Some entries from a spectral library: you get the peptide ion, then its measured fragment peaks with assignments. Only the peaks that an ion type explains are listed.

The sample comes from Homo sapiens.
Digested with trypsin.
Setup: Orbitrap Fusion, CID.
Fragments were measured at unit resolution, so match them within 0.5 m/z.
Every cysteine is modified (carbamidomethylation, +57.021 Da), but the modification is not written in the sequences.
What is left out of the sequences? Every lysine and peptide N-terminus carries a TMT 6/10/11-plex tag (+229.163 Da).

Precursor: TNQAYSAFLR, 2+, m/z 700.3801
691.5;100 = precursor-H2O 2+
1069.6;39 = y9
965.5;38 = b7
644.6;37 = b4
1225.4;27 = b9
573.5;25 = b3
827.4;24 = y7
807.3;22 = b5
894.2;17 = b6
756.5;17 = y6
593.4;12 = y5
876.3;10 = b6-H2O
445.4;9 = b2
545.4;8 = a3
418.3;7 = y3-NH3
808.5;7 = b5 13C
331.3;7 = b1
506.4;6 = y4
1226.5;6 = b9 13C
How sure: very strong

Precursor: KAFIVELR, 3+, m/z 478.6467
574.0;100 = b6 2+
288.2;33 = y2
640.3;14 = b2-H2O
459.9;13 = b4 2+
509.5;10 = b5 2+
630.6;9 = b7 2+
472.8;5 = precursor-H2O 3+
403.3;5 = b3 2+
175.3;3 = y1
How sure: very strong

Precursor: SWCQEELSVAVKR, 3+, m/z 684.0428
630.9;100 = y9 2+
501.5;92 = y7 2+
675.3;74 = b9 2+
663.4;71 = b3
867.5;56 = y12 2+
1049.2;40 = b6
774.6;38 = y11 2+
920.2;34 = b5
888.5;31 = y6
791.4;29 = b4
702.4;25 = y4
694.6;24 = y10 2+
503.3;15 = b2
How sure: very strong

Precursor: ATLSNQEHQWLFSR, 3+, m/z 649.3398
620.1;100 = b9 2+
522.1;86 = y4
708.4;69 = y5
973.3;60 = y7 or b7
836.3;42 = y6
716.4;30 = y11 2+ or b5
823.3;26 = y13 2+
837.4;24 = y6 13C
602.4;24 = b4
886.4;23 = b13 2+
How sure: very strong

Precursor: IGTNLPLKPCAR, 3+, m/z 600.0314
648.6;100 = b8 2+
728.6;74 = y11 2+ or b5
536.0;53 = y7 2+
615.4;31 = b4
503.3;29 = y4
777.0;15 = b10 2+
594.4;14 = precursor-H2O 3+
700.2;13 = y10 2+
486.3;13 = y4-NH3 or y11 3+
343.3;11 = b1
592.7;10 = y8 2+
504.3;8 = y4 13C
431.0;6 = y5 2+
315.3;6 = a1
473.4;5 = a3
501.3;5 = b3
400.4;5 = b2
How sure: very strong